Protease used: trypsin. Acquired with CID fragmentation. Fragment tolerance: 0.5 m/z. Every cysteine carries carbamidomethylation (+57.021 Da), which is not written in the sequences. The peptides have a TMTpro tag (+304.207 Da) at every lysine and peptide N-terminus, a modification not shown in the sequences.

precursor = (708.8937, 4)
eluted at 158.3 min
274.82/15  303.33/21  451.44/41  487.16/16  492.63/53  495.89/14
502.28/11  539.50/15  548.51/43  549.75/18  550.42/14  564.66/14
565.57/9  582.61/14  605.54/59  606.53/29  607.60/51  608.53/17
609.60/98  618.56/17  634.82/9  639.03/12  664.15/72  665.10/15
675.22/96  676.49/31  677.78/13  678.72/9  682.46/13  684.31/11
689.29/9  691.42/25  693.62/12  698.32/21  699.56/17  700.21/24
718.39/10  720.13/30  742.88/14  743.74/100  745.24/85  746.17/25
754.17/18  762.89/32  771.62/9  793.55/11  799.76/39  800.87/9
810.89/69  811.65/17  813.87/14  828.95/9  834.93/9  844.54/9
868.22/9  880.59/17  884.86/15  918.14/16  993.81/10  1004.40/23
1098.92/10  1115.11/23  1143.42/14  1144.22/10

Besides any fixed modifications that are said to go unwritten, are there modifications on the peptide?
Nope.

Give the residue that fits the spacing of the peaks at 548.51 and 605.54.
The residue mass of glycine (G) is 57.02, which matches the gap of 57.03.

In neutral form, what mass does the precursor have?
By the relation M = (m/z − 1.00728) × 4, M is 2831.546 Da.

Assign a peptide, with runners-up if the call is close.
DLQESISSAISALDDPPLAGPK (very high, 99%)

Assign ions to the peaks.
451.44 y1 +K, 548.51 y2 +P, 274.82 y2²⁺, 605.54 y3 +G, 303.33 y3²⁺, 676.49 y4 +A, 492.63 y7²⁺ +PPL, 1098.92 y8 +D, 607.60 y9²⁺ +D, 664.15 y10²⁺ +L, 742.88 y12²⁺ +SA, 799.76 y13²⁺ +I, 834.93 y14²⁺ +A, 675.22 b10²⁺, 718.39 b11²⁺ +S, 754.17 b12²⁺ +A, 810.89 b13²⁺ +L, 868.22 b14²⁺ +D, 1143.42 b20²⁺, 771.62 y5-H2O, 745.24 b12-H2O²⁺, 606.53 y3 iso1

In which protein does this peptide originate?
Proline-rich protein 12 (PRR12, Q9ULL5), residues 1393 to 1414.

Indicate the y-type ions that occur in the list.
y1, y2, y3, y4, y7, y8, y9, y10, y12, y13 and y14.